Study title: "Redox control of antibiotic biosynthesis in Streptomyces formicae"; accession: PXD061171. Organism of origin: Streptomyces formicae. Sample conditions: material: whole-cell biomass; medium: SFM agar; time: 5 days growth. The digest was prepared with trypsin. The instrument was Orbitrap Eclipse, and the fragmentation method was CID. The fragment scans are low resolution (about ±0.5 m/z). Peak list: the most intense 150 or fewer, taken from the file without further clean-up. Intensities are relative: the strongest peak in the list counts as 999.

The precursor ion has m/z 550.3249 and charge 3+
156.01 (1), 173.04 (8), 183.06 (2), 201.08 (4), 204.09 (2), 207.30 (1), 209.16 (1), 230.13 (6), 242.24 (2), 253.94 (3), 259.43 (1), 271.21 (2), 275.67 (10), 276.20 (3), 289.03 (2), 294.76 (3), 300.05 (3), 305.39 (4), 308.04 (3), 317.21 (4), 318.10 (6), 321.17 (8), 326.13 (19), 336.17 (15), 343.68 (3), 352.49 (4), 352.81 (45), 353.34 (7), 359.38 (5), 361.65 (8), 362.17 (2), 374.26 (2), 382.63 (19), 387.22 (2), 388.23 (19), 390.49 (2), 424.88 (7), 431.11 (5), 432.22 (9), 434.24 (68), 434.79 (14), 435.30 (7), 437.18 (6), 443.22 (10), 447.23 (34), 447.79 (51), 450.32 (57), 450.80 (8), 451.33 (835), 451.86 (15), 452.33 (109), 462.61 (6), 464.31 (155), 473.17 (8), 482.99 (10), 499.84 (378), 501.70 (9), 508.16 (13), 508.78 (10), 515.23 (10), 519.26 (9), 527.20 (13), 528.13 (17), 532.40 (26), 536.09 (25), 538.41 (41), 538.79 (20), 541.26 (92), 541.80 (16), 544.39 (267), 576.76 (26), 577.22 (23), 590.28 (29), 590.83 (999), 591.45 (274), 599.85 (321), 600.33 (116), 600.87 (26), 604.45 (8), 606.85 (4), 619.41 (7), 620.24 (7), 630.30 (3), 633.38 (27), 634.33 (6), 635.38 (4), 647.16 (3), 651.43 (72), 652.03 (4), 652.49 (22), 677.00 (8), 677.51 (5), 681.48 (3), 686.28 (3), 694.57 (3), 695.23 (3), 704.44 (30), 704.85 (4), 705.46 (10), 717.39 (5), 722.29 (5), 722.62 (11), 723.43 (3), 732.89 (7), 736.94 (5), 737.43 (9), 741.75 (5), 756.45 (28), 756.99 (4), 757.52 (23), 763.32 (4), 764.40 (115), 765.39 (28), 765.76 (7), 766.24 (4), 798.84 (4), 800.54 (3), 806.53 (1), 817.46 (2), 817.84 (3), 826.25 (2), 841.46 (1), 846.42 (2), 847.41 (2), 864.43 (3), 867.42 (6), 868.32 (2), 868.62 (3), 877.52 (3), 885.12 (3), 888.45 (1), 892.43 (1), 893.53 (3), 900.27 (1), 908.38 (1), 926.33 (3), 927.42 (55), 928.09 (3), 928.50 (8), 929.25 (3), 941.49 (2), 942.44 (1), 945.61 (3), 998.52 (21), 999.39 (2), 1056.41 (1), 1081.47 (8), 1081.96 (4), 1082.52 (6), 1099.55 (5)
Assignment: [TMTpro]-TIGGMYATVK[TMTpro]
Posterior probability: 99%
Mods: a TMTpro tag on the N-terminus and a TMTpro tag on K10
Formula: C62[13C]14H127N13[15N]4O20S
Monoisotopic mass: 1647.9515 Da
Precursor mass error: +0.8 ppm
Share of listed intensity explained: 67%
Backbone bonds with an ion: 4 of 9
Species: Streptomyces formicae
Order not fixed by the main ion series: T1-M5, T8-V9
Peak annotations:
451.33,y1
651.43,y3
764.40,b5
927.42,b6
464.31,b6²⁺
998.52,b7
499.84,b7²⁺
599.85,b9²⁺
532.40,y2-H2O
704.44,y4-H2O
541.26,b8-H2O²⁺
590.83,b9-H2O²⁺
544.39,precursor-H2O³⁺
765.39,b5 isotope
999.39,b7 isotope